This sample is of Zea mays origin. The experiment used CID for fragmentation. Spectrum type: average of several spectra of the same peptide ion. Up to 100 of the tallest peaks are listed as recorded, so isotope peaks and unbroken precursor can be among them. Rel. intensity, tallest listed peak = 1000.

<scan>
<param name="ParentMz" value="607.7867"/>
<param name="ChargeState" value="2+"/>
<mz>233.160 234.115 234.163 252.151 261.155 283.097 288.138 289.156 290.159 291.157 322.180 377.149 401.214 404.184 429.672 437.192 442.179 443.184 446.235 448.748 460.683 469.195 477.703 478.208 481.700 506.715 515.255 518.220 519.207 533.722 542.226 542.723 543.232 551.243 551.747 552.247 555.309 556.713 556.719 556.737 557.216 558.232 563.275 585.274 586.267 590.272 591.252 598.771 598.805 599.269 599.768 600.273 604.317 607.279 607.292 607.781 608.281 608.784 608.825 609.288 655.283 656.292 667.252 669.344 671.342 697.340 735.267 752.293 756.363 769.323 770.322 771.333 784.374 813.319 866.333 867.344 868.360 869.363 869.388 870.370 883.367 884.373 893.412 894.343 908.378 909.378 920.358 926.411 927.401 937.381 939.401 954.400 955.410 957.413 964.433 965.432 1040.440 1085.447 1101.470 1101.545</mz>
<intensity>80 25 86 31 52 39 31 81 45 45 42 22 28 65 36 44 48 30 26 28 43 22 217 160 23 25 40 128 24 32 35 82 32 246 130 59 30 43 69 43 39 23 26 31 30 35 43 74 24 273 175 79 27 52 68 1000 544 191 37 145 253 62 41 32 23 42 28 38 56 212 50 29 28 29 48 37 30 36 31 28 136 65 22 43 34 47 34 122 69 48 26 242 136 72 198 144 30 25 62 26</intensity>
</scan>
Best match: LFANNHNDNR
ID confidence: very strong
Alternatives: none close
Calculated monoisotopic mass: 1213.5588 Da; Share of listed intensity explained: 72%; Order not shown by the fragments: none
Peak labels:
ion	m/z
a2	233.16
b2	261.16
y2	289.16
y3	404.18
y7++	442.18
b4	446.24
y8-NH3++	469.20
y8++	477.70
y8++ 13C	478.21
y4	518.22
y9-H2O++	542.23
y9-NH3++	542.72
y9-NH3++ 13C	543.23
y9++	551.24
y9++ 13C	551.75
y9++ 13C2	552.25
precursor-H2O++	598.77
precursor-NH3++	599.27
precursor-NH3++ 13C	599.77
precursor-NH3++ 13C2	600.27
precursor++	607.78
precursor++ 13C	608.28
precursor++ 13C2	608.78
precursor++ 13C3	609.29
y5	655.28
y5 13C	656.29
a6	669.34
b6	697.34
y6-NH3	752.29
y6	769.32
y6 13C	770.32
y6 13C2	771.33
y7-NH3	866.33
y7-NH3 13C	867.34
y7-NH3 13C2	868.36
y7	883.37
y7 13C	884.37
b8-H2O	908.38
b8-NH3	909.38
b8	926.41
b8 13C	927.40
y8-NH3	937.38
y8	954.40
y8 13C	955.41
b9	1040.44
y9	1101.47